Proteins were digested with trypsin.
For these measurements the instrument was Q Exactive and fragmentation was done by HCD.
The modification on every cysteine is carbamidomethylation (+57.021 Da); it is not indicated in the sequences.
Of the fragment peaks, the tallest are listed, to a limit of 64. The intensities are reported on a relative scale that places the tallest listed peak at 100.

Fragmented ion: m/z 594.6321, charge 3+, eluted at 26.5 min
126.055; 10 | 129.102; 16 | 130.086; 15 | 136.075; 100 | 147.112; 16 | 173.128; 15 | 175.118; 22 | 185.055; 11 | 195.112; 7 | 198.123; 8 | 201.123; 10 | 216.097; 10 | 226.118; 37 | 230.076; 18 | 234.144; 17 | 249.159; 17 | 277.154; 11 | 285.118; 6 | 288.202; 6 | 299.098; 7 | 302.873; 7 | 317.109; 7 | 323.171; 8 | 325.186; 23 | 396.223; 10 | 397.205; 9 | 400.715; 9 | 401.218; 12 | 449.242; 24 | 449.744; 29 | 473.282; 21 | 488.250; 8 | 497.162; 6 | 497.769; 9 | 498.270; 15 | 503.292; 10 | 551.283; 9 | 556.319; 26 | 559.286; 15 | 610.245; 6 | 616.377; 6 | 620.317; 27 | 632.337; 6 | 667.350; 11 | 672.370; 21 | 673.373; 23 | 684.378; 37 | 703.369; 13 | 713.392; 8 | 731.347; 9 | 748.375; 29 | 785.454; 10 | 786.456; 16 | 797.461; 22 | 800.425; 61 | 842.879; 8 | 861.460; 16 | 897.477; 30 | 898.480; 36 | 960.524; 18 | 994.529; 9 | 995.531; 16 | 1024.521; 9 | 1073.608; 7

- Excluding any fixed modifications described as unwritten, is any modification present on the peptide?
  Yes, it carries oxidation on M11.

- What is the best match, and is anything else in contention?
  DNSQSILYLQM[Oxidation]NALR
Probability: 99%

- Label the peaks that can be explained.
  136.075 immonium Y | 175.118 y1 | 230.076 b2 | 288.202 y2 | 299.098 b3-H2O | 317.109 b3 | 473.282 y4 | 556.319 y5-CH4SO | 620.317 y5 | 684.378 y6-CH4SO | 731.347 y6-NH3 | 748.375 y6 | 797.461 y7-CH4SO | 861.460 y7 | 960.524 y8-CH4SO | 1024.521 y8 | 1073.608 y9-CH4SO
Likely also present: APQVYILPPPAEQLSR, 3+, precursor 593.66. Ions: 396.223 b4 | 503.292 y4 | 559.286 b5 | 632.337 y5 | 672.370 b6 | 703.369 y6 | 785.454 b7 | 800.425 y7 | 897.477 y8 | 994.529 y9